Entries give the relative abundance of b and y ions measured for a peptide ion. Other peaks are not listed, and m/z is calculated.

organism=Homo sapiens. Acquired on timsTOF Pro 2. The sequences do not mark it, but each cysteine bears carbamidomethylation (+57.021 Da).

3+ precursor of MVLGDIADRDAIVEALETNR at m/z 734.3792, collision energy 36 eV
231.116   76 [b2]
289.162   53 [y2]
344.200   37 [b3]
390.210   45 [y3]
401.222   57 [b4]
519.252   100 [y4]
543.766   36 [b10++]
579.285   31 [b11++]
629.333   20 [b6]
632.336   96 [y5]
693.870   10 [y12++]
703.373   50 [y6]
786.902   43 [y14++]
832.416   42 [y7]
843.444   66 [y15++]
900.958   9 [y16++]
929.469   77 [y17++]
931.484   33 [y8]
986.011   94 [y18++]
1035.545   20 [y19++]
1044.568   31 [y9]
1115.605   19 [y10]
1157.562   40 [b11]
1270.646   54 [b12]
1369.714   10 [b13]
1498.757   10 [b14]

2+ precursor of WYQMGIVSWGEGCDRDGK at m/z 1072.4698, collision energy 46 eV
319.161   87 [y3]
478.208   79 [b3]
609.249   43 [b4]
666.270   100 [b5]
779.354   59 [b6]
807.341   59 [y7]
965.455   36 [b8]
993.405   62 [y9]
1179.485   38 [y10]
1266.517   36 [y11]
1337.598   17 [b11]
1478.669   35 [y13]
1535.691   75 [y14]

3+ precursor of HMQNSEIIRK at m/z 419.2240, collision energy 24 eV
269.107   64 [b2]
303.214   29 [y2]
329.716   67 [y5++]
364.145   54 [b6++]
397.165   10 [b3]
416.298   33 [y3]
511.208   100 [b4]
529.382   83 [y4]
658.425   61 [y5]
745.457   74 [y6]

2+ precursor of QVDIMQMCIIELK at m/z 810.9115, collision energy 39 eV
260.197   66 [y2]
343.161   62 [b3]
389.239   76 [y3]
456.245   100 [b4]
502.324   39 [y4]
587.286   65 [b5]
615.408   63 [y5]
775.438   32 [y6]
906.479   22 [y7]
1006.415   12 [b8]
1034.537   52 [y8]
1119.500   10 [b9]
1165.578   54 [y9]
1278.662   12 [y10]
1393.689   72 [y11]